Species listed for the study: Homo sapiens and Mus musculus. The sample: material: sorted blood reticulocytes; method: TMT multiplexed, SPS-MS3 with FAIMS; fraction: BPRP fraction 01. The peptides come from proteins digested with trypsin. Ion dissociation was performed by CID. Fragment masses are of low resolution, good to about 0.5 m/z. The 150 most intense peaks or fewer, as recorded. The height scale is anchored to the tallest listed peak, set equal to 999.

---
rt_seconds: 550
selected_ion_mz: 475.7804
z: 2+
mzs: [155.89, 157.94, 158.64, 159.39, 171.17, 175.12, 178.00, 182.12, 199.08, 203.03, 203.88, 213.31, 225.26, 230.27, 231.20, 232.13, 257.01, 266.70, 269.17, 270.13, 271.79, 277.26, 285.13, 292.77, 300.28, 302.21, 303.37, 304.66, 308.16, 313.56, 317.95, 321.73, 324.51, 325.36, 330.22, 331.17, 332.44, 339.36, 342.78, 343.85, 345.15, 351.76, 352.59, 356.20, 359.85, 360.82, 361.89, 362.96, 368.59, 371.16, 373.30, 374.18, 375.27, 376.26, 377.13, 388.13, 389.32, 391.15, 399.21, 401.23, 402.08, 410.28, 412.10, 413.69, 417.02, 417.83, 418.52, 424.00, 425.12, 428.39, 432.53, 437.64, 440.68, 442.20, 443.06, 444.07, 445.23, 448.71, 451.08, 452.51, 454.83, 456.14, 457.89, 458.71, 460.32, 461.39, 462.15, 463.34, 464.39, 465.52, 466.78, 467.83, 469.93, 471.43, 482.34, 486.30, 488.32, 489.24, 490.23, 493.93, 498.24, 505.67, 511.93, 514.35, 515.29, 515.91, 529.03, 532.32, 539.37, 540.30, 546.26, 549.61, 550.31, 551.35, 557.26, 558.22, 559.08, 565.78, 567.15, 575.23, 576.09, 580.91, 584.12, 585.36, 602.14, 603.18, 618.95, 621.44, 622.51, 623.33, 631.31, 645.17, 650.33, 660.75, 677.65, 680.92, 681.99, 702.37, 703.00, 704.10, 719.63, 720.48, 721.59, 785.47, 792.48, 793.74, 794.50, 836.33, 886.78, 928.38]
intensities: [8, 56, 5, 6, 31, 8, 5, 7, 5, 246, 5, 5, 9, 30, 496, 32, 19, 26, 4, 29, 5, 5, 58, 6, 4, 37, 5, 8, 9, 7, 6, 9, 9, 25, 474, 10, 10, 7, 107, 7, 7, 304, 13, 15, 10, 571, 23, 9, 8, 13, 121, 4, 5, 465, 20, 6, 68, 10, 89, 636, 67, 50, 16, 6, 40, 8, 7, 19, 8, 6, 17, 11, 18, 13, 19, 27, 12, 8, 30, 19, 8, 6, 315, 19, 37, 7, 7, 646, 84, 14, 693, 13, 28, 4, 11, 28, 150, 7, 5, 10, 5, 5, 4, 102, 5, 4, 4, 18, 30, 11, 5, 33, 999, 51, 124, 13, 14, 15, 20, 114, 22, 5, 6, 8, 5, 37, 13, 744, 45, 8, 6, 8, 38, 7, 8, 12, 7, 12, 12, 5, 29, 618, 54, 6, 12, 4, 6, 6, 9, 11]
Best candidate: MVVASSK[+229.1629]
Confidence: 99%
Modifications: a TMT 6/10/11-plex tag on K7 | Molecular formula: C38[13C]4H76N9[15N]O12S | Theoretical neutral mass: 949.5469 Da | Bond coverage: 6 of 6 | Order not fixed by the main ion series: none
Fragment annotation: a2 at 203.03; b2 at 231.20; a3 at 302.21; b3 at 330.22; y5++ at 360.82; a4 at 373.30; y1 at 376.26; y1 M+1 at 377.13; b4 at 401.23; b4 M+1 at 402.08; y6++ at 410.28; a5 at 460.32; y2 at 463.34; y2 M+1 at 464.39; precursor-H2O++ at 466.78; b5 at 488.32; b5 M+1 at 489.24; y3 at 550.31; y3 M+1 at 551.35; b6-H2O at 557.26; b6-H2O M+1 at 558.22; b6 at 575.23; b6 M+1 at 576.09; y4 at 621.44; y4 M+1 at 622.51; y5 at 720.48; y5 M+1 at 721.59